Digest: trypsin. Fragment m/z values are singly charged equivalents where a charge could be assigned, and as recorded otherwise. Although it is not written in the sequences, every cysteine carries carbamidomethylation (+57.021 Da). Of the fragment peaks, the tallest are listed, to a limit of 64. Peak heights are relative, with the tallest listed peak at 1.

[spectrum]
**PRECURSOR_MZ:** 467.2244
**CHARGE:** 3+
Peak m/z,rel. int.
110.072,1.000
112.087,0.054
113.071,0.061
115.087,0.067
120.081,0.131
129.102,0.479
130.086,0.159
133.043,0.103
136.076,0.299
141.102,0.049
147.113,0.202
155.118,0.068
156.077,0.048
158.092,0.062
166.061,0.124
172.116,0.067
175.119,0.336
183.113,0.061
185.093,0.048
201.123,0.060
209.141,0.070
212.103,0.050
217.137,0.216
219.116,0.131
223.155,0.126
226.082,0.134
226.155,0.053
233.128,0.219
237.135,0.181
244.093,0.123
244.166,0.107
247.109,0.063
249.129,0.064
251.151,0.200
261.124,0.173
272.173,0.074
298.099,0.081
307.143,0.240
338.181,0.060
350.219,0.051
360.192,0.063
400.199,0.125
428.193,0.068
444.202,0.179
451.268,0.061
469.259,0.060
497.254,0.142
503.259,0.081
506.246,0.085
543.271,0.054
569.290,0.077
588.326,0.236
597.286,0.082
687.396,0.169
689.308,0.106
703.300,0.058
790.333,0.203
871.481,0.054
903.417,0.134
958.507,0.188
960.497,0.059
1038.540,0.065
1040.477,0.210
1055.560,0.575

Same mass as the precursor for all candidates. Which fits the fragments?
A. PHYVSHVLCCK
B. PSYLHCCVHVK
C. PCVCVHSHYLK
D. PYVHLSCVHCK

D, sequence PYVHLSCVHCK. Matched fragment ions of the b and y series: 5 for A, 2 for B, 1 for C and 12 for D.

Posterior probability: 99%
Assignments: 147.11 (y1) | 307.14 (y2) | 444.20 (y3) | 543.27 (y4) | 703.30 (y5) | 790.33 (y6) | 903.42 (y7) | 1040.48 (y8) | 261.12 (b2) | 360.19 (b3) | 497.25 (b4) | 249.13 (b4 2+) | 129.10 (y1-H2O) | 130.09 (y1-NH3) | 233.13 (a2) | 469.26 (a4) | 338.18 (internal HLS) | 350.22 (internal VHL) | 400.20 (internal YVH) | 110.07 (imm H) | 133.04 (imm C(cam)) | 136.08 (imm Y)